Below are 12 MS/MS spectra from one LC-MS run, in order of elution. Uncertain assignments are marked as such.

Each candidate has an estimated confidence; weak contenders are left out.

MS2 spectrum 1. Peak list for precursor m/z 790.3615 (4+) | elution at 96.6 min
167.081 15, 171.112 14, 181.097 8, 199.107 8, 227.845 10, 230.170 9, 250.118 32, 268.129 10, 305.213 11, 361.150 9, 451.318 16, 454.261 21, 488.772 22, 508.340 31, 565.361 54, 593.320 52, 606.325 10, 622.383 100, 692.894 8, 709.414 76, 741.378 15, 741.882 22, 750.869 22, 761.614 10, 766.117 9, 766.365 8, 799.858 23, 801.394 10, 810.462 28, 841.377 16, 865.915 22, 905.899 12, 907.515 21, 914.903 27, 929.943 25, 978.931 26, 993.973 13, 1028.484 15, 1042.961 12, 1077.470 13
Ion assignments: 451.32: y1 +K(tmtpro); 508.34: y2 +G; 565.36: y3 +G; 622.38: y4 +G; 709.41: y5 +S; 810.46: y6 +T; 907.52: y7 +P; 454.26: y7²⁺; 593.32: b3 +(tmtpro)-SSN; 799.86: b12²⁺; 914.90: b14²⁺ +TE; 978.93: b15²⁺ +Q; 1042.96: b16²⁺ +Q; 488.77: y8-H3PO4²⁺; 606.33: b9-H3PO4²⁺; 750.87: b12-H3PO4²⁺; 801.39: b13-H3PO4²⁺; 841.38: b13-H2O²⁺; 865.92: b14-H3PO4²⁺; 905.90: b14-H2O²⁺; 929.94: b15-H3PO4²⁺; 993.97: b16-H3PO4²⁺; 1077.47: b17-H3PO4²⁺; 171.11: internal PT-CO; 181.10: internal PT-H2O; 199.11: internal PT; 305.21: cleaved tag
Candidates, best first: {"(tmtpro)-SSNPPARS(ph)QSSDTEQQS(ph)PTSGGGK(tmtpro)": "85%", "(tmtpro)-SSNPPARSQS(ph)SDTEQQS(ph)PTSGGGK(tmtpro)": "5%"}
The doubt is over which residue is modified.
Modified residues: a TMTpro tag on the N-terminus, phosphorylation on S8, phosphorylation on S17 and a TMTpro tag on K24; Share of listed intensity explained: 80%; Precursor neutral mass: 3157.417 Da

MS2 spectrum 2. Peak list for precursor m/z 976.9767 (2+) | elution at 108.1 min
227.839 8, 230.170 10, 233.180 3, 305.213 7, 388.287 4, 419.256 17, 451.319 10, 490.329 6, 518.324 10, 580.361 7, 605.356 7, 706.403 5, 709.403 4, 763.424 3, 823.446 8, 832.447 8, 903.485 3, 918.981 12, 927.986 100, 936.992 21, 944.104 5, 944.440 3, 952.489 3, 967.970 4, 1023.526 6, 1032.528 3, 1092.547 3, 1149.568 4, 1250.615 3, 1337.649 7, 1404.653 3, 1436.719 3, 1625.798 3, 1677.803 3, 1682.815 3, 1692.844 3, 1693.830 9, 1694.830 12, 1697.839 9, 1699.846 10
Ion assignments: 451.32: y1 +K(tmtpro); 580.36: y2 +E; 709.40: y3 +E; 823.45: y4 +N; 952.49: y5 +E; 1023.53: y6 +A; 419.26: b1 +(tmtpro)-N; 518.32: b2 +V; 605.36: b3 +S; 706.40: b4 +T; 763.42: b5 +G; 1092.55: y7-H3PO4; 1149.57: y8-H3PO4; 1250.62: y9-H3PO4; 1337.65: y10-H3PO4; 1436.72: y11-H3PO4; 832.45: b6-H3PO4; 903.49: b7-H3PO4; 1032.53: b8-H3PO4; 1404.65: b11-H3PO4; 490.33: a2; 927.99: p-H3PO4²⁺; 967.97: p-H2O²⁺; 305.21: cleaved tag
Candidates, best first: {"(tmtpro)-NVSTGS(ph)AENEEK(tmtpro)": "99%"}
Modified residues: a TMTpro tag on the N-terminus, phosphorylation on S6 and a TMTpro tag on K12; Share of listed intensity explained: 66%; Precursor neutral mass: 1951.939 Da

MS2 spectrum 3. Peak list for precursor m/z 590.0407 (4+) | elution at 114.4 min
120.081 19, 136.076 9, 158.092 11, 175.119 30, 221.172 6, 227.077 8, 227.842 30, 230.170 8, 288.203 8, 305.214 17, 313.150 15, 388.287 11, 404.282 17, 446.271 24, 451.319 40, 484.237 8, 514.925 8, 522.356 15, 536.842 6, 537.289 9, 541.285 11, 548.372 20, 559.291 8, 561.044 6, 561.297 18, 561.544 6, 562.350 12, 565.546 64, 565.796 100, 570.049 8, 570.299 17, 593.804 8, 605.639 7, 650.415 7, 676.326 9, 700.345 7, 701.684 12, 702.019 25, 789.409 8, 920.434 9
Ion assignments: 175.12: y1 +R; 446.27: y4 +LSA; 561.30: y5 +D; 676.33: y6 +D; 789.41: y7 +I; 537.29: y9²⁺ +QR; 404.28: b1 +(tmtpro)-V; 559.29: b7²⁺; 158.09: y1-NH3; 593.80: b8-H3PO4²⁺; 565.55: p-H3PO4⁴⁺; 305.21: cleaved tag; 565.80: p-H3PO4⁴⁺ M+1
Candidates, best first: {"(tmtpro)-VPTDREDS(ph)QRIDDLSAR": "95%"}
Modified residues: a TMTpro tag on the N-terminus and phosphorylation on S8; Share of listed intensity explained: 49%; Precursor neutral mass: 2356.134 Da

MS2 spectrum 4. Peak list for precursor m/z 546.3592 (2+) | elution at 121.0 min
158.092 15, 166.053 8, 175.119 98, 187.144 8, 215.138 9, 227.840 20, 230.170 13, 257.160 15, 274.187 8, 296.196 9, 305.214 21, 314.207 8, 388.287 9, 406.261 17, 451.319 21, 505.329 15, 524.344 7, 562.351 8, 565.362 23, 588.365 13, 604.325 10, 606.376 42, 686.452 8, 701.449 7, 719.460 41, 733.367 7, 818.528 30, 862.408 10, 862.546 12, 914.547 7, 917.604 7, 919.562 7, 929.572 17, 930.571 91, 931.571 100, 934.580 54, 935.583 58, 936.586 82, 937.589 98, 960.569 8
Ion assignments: 175.12: y1 +R; 274.19: y2 +V; 686.45: y6; 406.26: b1 +(tmtpro)-T; 505.33: b2 +V; 606.38: b3 +T; 719.46: b4 +I; 818.53: b5 +V; 917.60: b6 +V; 158.09: y1-NH3; 257.16: y2-NH3; 588.37: b3-H2O; 701.45: b4-H2O; 296.20: internal VTI-H2O; 314.21: internal VTI; 305.21: cleaved tag
Candidates, best first: {"(tmtpro)-TVTIVVR": "99%"}
Modified residues: a TMTpro tag on the N-terminus; Share of listed intensity explained: 34%; Precursor neutral mass: 1090.704 Da

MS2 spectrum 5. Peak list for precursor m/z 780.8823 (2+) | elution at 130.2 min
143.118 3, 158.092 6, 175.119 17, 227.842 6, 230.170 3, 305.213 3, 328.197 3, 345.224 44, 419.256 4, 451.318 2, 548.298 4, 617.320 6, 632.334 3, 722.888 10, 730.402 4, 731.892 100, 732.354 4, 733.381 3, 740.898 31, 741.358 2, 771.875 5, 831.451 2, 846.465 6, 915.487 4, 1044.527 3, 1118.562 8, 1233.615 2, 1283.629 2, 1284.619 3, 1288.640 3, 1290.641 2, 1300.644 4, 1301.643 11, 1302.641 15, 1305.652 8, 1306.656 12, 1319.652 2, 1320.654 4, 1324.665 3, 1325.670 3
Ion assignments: 175.12: y1 +R; 345.22: y3 +GL; 632.33: y6 +ATD; 733.38: y7 +T; 846.47: y8 +L; 419.26: b1 +(tmtpro)-N; 548.30: b2 +E; 158.09: y1-NH3; 328.20: y3-NH3; 915.49: y9-H3PO4; 1044.53: y10-H3PO4; 617.32: b3-H3PO4; 730.40: b4-H3PO4; 831.45: b5-H3PO4; 1118.56: b8-H3PO4; 731.89: p-H3PO4²⁺; 771.88: p-H2O²⁺; 305.21: cleaved tag
Candidates, best first: {"(tmtpro)-NES(ph)LTATDGLR": "99%"}
Modified residues: a TMTpro tag on the N-terminus and phosphorylation on S3; Share of listed intensity explained: 62%; Precursor neutral mass: 1559.750 Da

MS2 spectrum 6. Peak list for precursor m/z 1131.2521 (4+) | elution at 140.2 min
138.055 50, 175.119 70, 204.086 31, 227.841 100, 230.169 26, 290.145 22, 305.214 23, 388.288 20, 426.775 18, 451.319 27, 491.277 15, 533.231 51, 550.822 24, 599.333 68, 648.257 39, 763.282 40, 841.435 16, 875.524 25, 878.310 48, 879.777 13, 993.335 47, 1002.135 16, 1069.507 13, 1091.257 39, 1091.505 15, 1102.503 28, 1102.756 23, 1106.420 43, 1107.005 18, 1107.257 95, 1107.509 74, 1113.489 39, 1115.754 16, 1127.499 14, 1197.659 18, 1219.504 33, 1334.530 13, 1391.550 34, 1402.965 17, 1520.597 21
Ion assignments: 175.12: y1 +R; 290.15: y2 +D; 533.23: y4 +NE; 648.26: y5 +D; 763.28: y6 +D; 878.31: y7 +D; 993.34: y8 +D; 1106.42: y9 +L; 1219.50: y10 +L; 1334.53: y11 +D; 1391.55: y12 +G; 1520.60: y13 +E; 426.78: b2²⁺ +(tmtpro)-K(tmtpro)D; 305.21: cleaved tag
Candidates, best first: {"(tmtpro)-K(tmtpro)DETNVK(tmtpro)M(ox)ES(ph)EGGADDSAEEGDLLDDDDNEDR": "35%", "(tmtpro)-K(tmtpro)DET(ph)NVK(tmtpro)M(ox)ESEGGADDSAEEGDLLDDDDNEDR": "25%", "(tmtpro)-K(tmtpro)DETNVK(tmtpro)M(ox)ESEGGADDS(ph)AEEGDLLDDDDNEDR": "25%"}
The doubt is over which residue is modified.
Precursor neutral mass: 4520.979 Da

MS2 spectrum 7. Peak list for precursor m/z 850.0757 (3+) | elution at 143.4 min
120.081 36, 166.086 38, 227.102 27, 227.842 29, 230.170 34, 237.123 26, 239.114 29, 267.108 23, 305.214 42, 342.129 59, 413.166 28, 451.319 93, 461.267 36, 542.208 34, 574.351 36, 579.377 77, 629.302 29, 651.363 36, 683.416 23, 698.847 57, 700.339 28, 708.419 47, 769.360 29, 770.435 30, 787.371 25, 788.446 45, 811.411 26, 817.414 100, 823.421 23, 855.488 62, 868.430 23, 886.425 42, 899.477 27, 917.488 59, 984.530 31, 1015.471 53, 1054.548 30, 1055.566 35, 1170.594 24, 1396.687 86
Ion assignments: 451.32: y1 +K(tmtpro); 579.38: y2 +Q; 708.42: y3 +E; 855.49: y4 +F; 984.53: y5 +E; 1055.57: y6 +A; 1170.59: y7 +D; 1396.69: y9 +PE; 698.85: y9²⁺; 886.43: b5; 1015.47: b6 +E; 461.27: b2-H3PO4; 574.35: b3-H3PO4; 788.45: b5-H3PO4; 917.49: b6-H3PO4; 1054.55: b7-H3PO4; 817.41: p-H3PO4³⁺; 227.10: internal PE; 239.11: internal EH-CO; 267.11: internal EH; 342.13: internal PED; 413.17: internal PEDA; 542.21: internal PEDAE; 120.08: Imm-F; 305.21: cleaved tag
Candidates, best first: {"(tmtpro)-SS(ph)LVDEHPEDAEFEQK(tmtpro)": "65%", "(tmtpro)-S(ph)SLVDEHPEDAEFEQK(tmtpro)": "35%"}
The doubt is over which residue is modified.
Precursor neutral mass: 2547.205 Da

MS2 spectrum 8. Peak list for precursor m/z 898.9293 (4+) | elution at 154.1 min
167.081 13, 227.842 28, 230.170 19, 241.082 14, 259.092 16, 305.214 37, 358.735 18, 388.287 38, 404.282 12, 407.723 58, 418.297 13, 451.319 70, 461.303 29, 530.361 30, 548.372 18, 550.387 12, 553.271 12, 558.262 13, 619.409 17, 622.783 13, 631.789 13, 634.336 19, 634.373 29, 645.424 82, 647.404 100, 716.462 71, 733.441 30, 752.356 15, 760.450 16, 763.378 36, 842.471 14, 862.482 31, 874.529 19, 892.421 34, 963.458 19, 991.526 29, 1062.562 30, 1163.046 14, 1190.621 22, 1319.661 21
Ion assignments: 451.32: y1 +K(tmtpro); 550.39: y2 +V; 407.72: y4²⁺ +PS(ph); 634.34: b3 +(tmtpro)-AEE; 763.38: b4 +E; 892.42: b5 +E; 963.46: b6 +A; 619.41: y3-H3PO4; 716.46: y4-H3PO4; 358.74: y4-H3PO4²⁺; 874.53: y6-H3PO4; 1163.05: b16-H3PO4²⁺; 305.21: cleaved tag
Candidates, best first: {"(tmtpro)-AEEEEAS(ph)TEEEDK(tmtpro)EGAVVSAPS(ph)VK(tmtpro)": "60%", "(tmtpro)-AEEEEAST(ph)EEEDK(tmtpro)EGAVVSAPS(ph)VK(tmtpro)": "30%"}
The doubt is over which residue is modified.
Precursor neutral mass: 3591.688 Da

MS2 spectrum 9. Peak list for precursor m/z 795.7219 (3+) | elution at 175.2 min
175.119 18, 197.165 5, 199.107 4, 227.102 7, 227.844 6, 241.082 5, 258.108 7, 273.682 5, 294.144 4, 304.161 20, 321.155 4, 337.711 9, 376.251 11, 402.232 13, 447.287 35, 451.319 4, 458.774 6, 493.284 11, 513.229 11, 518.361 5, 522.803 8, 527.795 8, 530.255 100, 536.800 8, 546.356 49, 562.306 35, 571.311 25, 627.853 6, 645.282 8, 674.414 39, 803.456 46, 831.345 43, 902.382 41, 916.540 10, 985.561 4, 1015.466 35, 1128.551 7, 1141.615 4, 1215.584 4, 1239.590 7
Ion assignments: 175.12: y1 +R; 304.16: y2 +E; 530.26: y4 +PE; 645.28: y5 +D; 831.35: y7 +GE; 902.38: y8 +A; 1015.47: y9 +L; 1128.55: y10 +I; 1215.58: y11 +S; 376.25: b1 +(tmtpro)-A; 447.29: b2 +A; 546.36: b3 +V; 674.41: b4 +Q; 803.46: b5 +E; 916.54: b6 +L; 513.23: y4-NH3; 985.56: b7-H3PO4; 1239.59: b9-H2O; 518.36: a3; 199.11: internal PE-CO; 227.10: internal PE; 258.11: internal QE
Candidates, best first: {"(tmtpro)-AAVQELS(ph)SSILAGEDPEER": "90%", "(tmtpro)-AAVQELSS(ph)SILAGEDPEER": "10%"}
The doubt is over which residue is modified.
Modified residues: a TMTpro tag on the N-terminus and phosphorylation on S7; Share of listed intensity explained: 75%; Precursor neutral mass: 2384.144 Da

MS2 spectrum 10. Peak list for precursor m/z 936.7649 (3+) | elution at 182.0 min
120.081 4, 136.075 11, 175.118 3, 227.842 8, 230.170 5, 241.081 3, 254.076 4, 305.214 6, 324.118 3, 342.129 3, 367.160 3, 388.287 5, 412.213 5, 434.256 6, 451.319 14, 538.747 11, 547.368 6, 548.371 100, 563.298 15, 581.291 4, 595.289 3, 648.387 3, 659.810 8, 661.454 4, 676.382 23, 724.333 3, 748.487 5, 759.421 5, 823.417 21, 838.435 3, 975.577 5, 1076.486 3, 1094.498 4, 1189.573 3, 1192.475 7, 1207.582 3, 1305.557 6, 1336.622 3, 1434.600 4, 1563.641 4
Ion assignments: 451.32: y1 +K(tmtpro); 548.37: y2 +P; 661.45: y3 +I; 748.49: y4 +S; 434.26: b1 +(tmtpro)-E; 563.30: b2 +E; 676.38: b3 +L; 823.42: b4 +M(ox); 1192.48: b7 +SS(ph)D; 1305.56: b8 +L; 1434.60: b9 +E; 1563.64: b10 +E; 975.58: y7-H3PO4; 759.42: b4-CH4SO; 1094.50: b7-H3PO4; 1207.58: b8-H3PO4; 1336.62: b9-H3PO4; 648.39: a3; 305.21: cleaved tag
Candidates, best first: {"(tmtpro)-EELM(ox)SS(ph)DLEETAGS(ph)TSIPK(tmtpro)": "35%", "(tmtpro)-EELM(ox)S(ph)SDLEETAGS(ph)TSIPK(tmtpro)": "30%", "(tmtpro)-EELM(ox)SS(ph)DLEETAGST(ph)SIPK(tmtpro)": "15%", "(tmtpro)-EELM(ox)S(ph)SDLEETAGST(ph)SIPK(tmtpro)": "10%"}
The doubt is over which residue is modified.
Precursor neutral mass: 2807.273 Da

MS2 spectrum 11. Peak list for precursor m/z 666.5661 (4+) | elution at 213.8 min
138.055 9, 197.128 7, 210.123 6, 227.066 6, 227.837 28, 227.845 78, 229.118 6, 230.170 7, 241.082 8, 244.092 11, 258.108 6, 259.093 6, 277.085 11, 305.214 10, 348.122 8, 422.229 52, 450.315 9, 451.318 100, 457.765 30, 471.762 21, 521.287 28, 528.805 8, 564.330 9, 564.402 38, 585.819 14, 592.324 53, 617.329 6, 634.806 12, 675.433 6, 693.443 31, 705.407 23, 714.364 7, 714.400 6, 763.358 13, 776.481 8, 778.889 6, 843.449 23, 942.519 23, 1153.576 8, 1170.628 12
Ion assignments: 451.32: y1 +K(tmtpro); 564.40: y2 +I; 693.44: y3 +E; 521.29: b2 +(tmtpro)-SE; 592.32: b3 +A; 705.41: b4 +L; 675.43: y3-H2O; 776.48: y4-CH4SO; 1153.58: b8-H3PO4; 564.33: a3; 348.12: internal EAM(ox); 305.21: cleaved tag
Candidates, best first: {"(tmtpro)-SEALS(ph)S(ph)VLDQEEAM(ox)EIK(tmtpro)": "90%"}
Modified residues: a TMTpro tag on the N-terminus, phosphorylation on S5, phosphorylation on S6, oxidation on M14 and a TMTpro tag on K17; Share of listed intensity explained: 43%; Precursor neutral mass: 2662.235 Da

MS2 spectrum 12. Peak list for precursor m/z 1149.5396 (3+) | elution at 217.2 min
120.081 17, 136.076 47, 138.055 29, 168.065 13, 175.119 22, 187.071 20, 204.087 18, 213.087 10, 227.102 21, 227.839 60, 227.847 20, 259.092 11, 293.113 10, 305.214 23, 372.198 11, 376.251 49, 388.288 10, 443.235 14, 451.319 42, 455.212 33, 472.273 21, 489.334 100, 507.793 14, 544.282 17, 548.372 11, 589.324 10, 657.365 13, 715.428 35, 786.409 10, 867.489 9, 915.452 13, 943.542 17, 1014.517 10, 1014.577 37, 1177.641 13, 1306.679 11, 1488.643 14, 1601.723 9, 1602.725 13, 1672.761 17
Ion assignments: 175.12: y1 +R; 376.25: b1 +(tmtpro)-A; 489.33: b2 +I; 715.43: b4 +PE; 943.54: b6 +LD; 1014.58: b7 +A; 1177.64: b8 +Y; 1306.68: b9 +E; 372.20: y3-H3PO4; 443.24: y4-H3PO4; 544.28: y5-H3PO4; 657.37: y6-H3PO4; 786.41: y7-H3PO4; 915.45: y8-H3PO4; 1014.52: y9-H3PO4; 1488.64: y13-H3PO4; 1601.72: y14-H3PO4; 1672.76: y15-H3PO4; 187.07: internal DA; 227.10: internal PE; 259.09: internal EE; 293.11: internal YE; 455.21: internal PELD; 136.08: Imm-Y; 305.21: cleaved tag; 1602.73: y14-H3PO4 M+1
Candidates, best first: {"(tmtpro)-AIPELDAYEAEGLALDDEDVEELTAS(ph)QR": "98%"}
Modified residues: a TMTpro tag on the N-terminus and phosphorylation on S26; Share of listed intensity explained: 68%; Precursor neutral mass: 3445.597 Da

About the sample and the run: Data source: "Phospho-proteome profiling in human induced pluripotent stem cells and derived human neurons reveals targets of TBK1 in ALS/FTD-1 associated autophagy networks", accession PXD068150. This one is from Homo sapiens. The sample: method: TMTpro 18-plex, Orbitrap HCD MS2. Enzyme: trypsin. Ion dissociation was performed by HCD.